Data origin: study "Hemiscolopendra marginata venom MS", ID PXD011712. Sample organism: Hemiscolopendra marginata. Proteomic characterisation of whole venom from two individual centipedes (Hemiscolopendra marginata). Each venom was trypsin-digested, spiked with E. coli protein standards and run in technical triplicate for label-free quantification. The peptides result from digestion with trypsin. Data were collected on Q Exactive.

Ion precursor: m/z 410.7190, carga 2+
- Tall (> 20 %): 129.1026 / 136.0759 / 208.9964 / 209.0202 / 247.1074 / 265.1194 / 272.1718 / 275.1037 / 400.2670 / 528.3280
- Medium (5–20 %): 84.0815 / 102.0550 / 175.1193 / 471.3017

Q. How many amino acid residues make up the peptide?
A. It has 7 residues.

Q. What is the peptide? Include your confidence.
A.
- EYGAKPR: confident

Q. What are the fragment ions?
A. 272.17 y2, 528.33 y5, 265.12 a2, 136.08 Y immonium, 400.27 y3, 275.10 b2-H2O, 102.06 a1, 471.30 y4, 84.08 K-NH3 immonium, 175.12 y1

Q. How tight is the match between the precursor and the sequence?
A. Expected m/z 410.7192; deviation -0.6 ppm.

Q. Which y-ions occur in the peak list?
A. y1, y2, y3, y4 and y5.